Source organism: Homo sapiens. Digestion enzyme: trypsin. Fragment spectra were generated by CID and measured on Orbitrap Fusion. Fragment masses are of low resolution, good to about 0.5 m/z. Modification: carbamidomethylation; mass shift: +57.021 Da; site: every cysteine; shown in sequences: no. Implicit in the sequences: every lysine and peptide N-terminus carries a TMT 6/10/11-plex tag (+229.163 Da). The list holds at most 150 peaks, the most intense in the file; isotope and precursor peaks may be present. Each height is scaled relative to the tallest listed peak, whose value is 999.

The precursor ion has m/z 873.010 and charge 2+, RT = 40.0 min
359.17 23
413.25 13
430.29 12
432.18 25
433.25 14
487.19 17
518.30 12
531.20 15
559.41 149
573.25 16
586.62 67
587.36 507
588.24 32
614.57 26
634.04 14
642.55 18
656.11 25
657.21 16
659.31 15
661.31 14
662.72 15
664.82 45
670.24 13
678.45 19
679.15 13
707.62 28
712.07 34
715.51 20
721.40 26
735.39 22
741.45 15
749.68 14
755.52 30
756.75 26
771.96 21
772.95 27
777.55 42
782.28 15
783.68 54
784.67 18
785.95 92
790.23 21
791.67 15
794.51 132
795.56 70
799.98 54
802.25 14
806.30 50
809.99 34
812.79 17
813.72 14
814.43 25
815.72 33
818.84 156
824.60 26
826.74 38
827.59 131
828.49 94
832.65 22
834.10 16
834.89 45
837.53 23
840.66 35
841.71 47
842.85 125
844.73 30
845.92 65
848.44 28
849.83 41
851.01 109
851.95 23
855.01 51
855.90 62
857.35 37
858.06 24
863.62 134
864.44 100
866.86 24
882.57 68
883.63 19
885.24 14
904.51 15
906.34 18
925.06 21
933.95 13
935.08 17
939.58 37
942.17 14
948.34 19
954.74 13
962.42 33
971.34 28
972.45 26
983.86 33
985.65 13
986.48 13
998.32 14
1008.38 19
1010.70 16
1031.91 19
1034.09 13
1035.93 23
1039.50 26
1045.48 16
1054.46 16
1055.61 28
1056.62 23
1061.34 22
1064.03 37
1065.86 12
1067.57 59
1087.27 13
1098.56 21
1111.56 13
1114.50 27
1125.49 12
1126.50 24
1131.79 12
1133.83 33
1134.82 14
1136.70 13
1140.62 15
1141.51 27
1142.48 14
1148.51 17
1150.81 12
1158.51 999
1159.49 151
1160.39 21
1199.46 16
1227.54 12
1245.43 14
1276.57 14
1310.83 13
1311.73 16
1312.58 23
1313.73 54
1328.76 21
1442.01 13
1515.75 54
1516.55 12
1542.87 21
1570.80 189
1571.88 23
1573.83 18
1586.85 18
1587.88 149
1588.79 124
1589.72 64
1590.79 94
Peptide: KPVVGQCTIER, 99%
PTMs: only the fixed ones
Formula: C70[13C]8H135N19[15N]2O21S
Share of listed intensity explained: 38%
Bond coverage: 7 of 10
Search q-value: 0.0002
Organism: Homo sapiens
Observed mass: 1744.005 Da
Annotation:
y6	806.30
y7++ +G	432.18
y8 +V	962.42
y10 +PV	1158.51
b1 +K	587.36
b4 +PVV	882.57
b5 +G	939.58
b6 +Q	1067.57
b8 +CT	1328.76
b10 +IE	1570.80
b10++	785.95
y10-NH3	1141.51
a1	559.41
a3	755.52
a10	1542.87
b1 M+1	588.24
b4 M+1	883.63
y10-NH3 M+1	1142.48
y10 M+1	1159.49
b10 M+1	1571.88